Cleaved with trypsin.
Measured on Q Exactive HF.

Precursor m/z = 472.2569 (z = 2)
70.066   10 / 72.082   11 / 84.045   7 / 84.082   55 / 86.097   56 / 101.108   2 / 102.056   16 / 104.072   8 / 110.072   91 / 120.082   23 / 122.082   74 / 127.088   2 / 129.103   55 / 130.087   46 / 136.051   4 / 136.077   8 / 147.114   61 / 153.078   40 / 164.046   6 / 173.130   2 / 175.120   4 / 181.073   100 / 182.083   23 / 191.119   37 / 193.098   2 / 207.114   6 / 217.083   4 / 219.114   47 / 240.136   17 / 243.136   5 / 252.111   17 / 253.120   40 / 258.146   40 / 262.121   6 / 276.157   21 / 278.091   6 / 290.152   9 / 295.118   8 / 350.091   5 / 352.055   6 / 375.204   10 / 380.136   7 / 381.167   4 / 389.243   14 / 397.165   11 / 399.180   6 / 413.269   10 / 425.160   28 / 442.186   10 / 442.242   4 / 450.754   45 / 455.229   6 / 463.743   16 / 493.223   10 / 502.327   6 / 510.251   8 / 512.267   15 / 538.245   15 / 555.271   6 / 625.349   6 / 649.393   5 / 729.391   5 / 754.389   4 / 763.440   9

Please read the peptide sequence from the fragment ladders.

The precursor m/z of 472.2569 at charge 2+ translates to a neutral mass of 942.499 Da.

In the y series, reading runs from the C-terminus and begins at water plus a proton (19.018):
y1 147.114: +128.096 = K
y2 276.157: +129.043 = E
y3 389.243: +113.086 = L/I
y4 502.327: +113.084 = L/I
y5 649.393: +147.066 = F
y6 763.440: +114.047 = N
From the end of the y ladder to the whole peptide (MH+): 180.07 = H with the terminal +43.01

b-ion ladder, read starting at the N-terminus, from a single proton (1.007):
b1 181.073: +180.066 = H with the terminal +43.01
b2 295.118: +114.045 = N
b3 442.186: +147.068 = F
b4 555.271: +113.085 = L/I
Taking water and the last b ion from MH+ leaves 370.22 = residues not identified by this step

Peptide match (+43.01)-HNFIIEK; calc. mass 942.492 Da. The mass differences alone cannot distinguish L from I.

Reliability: fairly confident
Identified fragments: 147.114: y1, 276.157: y2, 389.243: y3, 502.327: y4, 649.393: y5, 763.440: y6, 181.073: b1, 295.118: b2, 442.186: b3, 555.271: b4, 129.103: y1-H2O, 130.087: y1-NH3, 258.146: y2-H2O, 278.091: b2-NH3, 425.160: b3-NH3, 538.245: b4-NH3, 153.078: a1, 463.743: p-NH3^2, 243.136: internal IE, 262.121: internal NF, 375.204: internal NFI, 84.045: immonium E-H2O, 84.082: immonium K-NH3, 86.097: immonium L/I, 101.108: immonium K, 102.056: immonium E, 110.072: immonium H, 120.082: immonium F